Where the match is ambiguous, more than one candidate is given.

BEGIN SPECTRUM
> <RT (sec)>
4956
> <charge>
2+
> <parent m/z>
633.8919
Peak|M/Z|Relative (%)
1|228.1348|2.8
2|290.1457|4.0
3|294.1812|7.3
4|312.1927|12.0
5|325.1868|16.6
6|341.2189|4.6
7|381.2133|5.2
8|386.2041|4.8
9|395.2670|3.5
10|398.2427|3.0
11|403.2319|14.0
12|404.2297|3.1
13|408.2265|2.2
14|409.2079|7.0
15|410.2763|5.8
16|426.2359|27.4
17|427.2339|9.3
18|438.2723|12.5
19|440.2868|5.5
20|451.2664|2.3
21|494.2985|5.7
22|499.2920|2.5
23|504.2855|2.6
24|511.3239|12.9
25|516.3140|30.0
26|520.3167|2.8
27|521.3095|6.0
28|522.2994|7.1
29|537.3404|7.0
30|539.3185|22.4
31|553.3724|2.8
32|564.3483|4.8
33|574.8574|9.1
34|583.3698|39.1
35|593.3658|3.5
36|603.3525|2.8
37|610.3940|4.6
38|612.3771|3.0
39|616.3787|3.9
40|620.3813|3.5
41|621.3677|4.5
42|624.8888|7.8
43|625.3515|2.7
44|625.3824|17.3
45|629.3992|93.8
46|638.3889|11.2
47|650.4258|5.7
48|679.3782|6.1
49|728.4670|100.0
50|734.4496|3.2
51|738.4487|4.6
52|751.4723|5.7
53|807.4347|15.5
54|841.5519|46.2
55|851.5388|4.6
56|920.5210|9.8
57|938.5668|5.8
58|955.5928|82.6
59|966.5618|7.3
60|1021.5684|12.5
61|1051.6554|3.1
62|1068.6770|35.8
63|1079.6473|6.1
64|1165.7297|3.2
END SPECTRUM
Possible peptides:
- TPLNLVLILDR	50%
- TPLNIVLILDR	50%
These differ only by I and L, which have the same mass.
Fragment matches (best match): 728.4670 y6+ | 629.3992 y5+ | 955.5928 y8+ | 841.5519 y7+ | 583.3698 y10++ | 1068.6770 y9+ | 516.3140 y4+ | 426.2359 b4+ | 539.3185 b5+ | 625.3824 precursor-NH3++ | 325.1868 PLN internal | 403.2319 y3+ | 511.3239 a5+ | 438.2723 PLNL internal | 312.1927 b3+ | 638.3889 b6+ | 574.8574 y10-NH3++ | 624.8888 precursor-H2O++ | 294.1812 b3-H2O+ | 537.3404 PLNLV internal | 409.2079 b4-NH3+ | 521.3095 b5-H2O+ | 938.5668 y8-NH3+ | 650.4258 PLNLVL internal | 751.4723 b7+ | 440.2868 LNLV internal | 386.2041 y3-NH3+ | 341.2189 LNL internal | 610.3940 a6+ | 621.3677 b6-NH3+ | 290.1457 y2+ | 620.3813 b6-H2O+ | 734.4496 b7-NH3+ | 1165.7297 y10+ | 1051.6554 y9-NH3+ | 398.2427 a4+ | 612.3771 y5-NH3+ | 228.1348 LN internal | 499.2920 y4-NH3+ | 408.2265 b4-H2O+

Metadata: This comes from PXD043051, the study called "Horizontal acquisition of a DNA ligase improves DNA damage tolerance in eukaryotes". The sample material stems from Adineta vaga. Experimental condition: material: whole animal soluble protein extract. Enzyme used for proteolysis: trypsin. The instrument in this experiment was timsTOF Pro.